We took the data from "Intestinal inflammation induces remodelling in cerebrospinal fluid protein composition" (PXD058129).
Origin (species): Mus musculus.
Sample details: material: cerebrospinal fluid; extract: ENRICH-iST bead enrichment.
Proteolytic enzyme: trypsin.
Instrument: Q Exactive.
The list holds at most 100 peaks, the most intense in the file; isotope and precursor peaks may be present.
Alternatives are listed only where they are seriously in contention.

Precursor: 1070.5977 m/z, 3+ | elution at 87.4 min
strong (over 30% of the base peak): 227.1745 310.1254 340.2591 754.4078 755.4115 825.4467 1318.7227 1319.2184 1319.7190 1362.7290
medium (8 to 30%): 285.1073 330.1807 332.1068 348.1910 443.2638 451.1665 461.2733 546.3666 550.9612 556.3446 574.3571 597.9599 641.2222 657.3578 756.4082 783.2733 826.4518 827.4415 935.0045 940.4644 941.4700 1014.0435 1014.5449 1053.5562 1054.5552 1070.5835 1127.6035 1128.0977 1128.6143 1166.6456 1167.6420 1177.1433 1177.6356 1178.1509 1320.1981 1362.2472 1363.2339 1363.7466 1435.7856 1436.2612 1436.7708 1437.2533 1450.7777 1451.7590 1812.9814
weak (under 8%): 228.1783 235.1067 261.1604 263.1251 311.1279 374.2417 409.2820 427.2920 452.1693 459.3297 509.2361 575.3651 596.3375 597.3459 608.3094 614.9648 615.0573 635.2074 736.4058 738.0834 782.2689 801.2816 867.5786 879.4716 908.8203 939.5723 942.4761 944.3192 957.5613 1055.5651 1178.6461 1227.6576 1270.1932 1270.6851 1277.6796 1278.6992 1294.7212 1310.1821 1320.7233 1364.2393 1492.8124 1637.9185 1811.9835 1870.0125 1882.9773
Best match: unknown